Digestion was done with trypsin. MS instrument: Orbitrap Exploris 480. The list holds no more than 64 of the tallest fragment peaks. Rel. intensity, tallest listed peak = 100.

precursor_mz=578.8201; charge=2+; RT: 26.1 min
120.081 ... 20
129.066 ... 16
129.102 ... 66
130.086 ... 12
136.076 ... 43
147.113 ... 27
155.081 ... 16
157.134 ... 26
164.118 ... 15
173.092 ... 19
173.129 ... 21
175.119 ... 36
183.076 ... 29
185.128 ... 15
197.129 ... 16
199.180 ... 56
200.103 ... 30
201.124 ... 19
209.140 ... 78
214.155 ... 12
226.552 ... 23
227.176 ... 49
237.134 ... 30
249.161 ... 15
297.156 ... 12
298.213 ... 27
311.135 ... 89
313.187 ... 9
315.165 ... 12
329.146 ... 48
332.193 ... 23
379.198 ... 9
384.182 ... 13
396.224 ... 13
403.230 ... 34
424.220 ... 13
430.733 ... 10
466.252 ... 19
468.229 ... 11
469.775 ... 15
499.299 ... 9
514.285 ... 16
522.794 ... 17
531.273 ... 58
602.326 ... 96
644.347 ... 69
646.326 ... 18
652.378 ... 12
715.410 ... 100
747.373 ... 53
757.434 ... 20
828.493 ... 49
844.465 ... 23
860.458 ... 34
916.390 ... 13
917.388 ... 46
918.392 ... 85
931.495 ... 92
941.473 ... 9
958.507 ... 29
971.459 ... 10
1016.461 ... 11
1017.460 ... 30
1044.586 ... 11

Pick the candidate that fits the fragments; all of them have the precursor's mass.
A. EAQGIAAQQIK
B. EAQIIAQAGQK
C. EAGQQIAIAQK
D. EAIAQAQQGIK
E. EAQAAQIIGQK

Chosen: B (EAQIIAQAGQK). Matched ions (b and y): 3 for A, 7 for B, 1 for C, 1 for D and 4 for E.

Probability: 0.99
Annotated peaks:
- 147.11: y1
- 332.19: y3
- 403.23: y4
- 602.33: y6
- 715.41: y7
- 828.49: y8
- 329.15: b3
- 129.10: y1-H2O
- 130.09: y1-NH3
- 315.17: y3-NH3
- 183.08: b2-H2O
- 311.14: b3-H2O
- 424.22: b4-H2O
- 173.09: a2
- 298.21: int(IIA)
- 313.19: int(AQI)